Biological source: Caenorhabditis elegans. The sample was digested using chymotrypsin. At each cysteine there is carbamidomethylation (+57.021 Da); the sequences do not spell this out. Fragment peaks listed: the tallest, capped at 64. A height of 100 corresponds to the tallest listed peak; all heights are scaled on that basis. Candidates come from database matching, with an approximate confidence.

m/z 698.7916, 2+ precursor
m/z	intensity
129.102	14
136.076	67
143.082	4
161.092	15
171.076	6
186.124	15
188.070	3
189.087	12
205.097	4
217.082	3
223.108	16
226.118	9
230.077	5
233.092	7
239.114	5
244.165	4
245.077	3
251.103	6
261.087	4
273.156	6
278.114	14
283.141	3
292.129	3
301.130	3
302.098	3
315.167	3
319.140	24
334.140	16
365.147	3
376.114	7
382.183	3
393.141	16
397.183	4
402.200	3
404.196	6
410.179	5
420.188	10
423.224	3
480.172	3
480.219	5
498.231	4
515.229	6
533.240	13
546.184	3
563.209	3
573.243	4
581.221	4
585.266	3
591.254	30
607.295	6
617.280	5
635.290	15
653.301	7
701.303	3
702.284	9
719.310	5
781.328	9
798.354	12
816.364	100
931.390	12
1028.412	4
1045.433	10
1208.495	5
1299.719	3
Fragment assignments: y2 = 319.140 | y3 = 420.188 | y5 = 591.254 | y6 = 719.310 | y7 = 816.364 | y8 = 931.390 | y9 = 1045.433 | y10 = 1208.495 | b2 = 189.087 | b5 = 581.221 | y2-H2O = 301.130 | y5-H2O = 573.243 | y6-H2O = 701.303 | y6-NH3 = 702.284 | y7-H2O = 798.354 | y9-NH3 = 1028.412 | b2-H2O = 171.076 | b3-H2O = 334.140 | b5-H2O = 563.209 | a2 = 161.092 | internal SY-CO = 223.108 | internal PQ = 226.118 | internal ND = 230.077 | internal SY-H2O = 233.092 | internal TH = 239.114 | internal SY = 251.103 | internal YN = 278.114 | internal PQG = 283.141 | internal SYN = 365.147 | internal YND = 393.141 | internal PQGN = 397.183 | internal GNTH = 410.179 | internal SYND = 480.172 | internal PQGNT = 498.231 | internal PQGNTH = 635.290 | imm(Y) = 136.076
Candidate: TSYNDPQGNTHY
ID confidence: almost certain
Mods: none
Calculated mass: 1395.5691 Da
Bond coverage: 8 of 11
Protein match: Putative aminopeptidase-2 (T16G12.1, Q22531)
Organism: Caenorhabditis elegans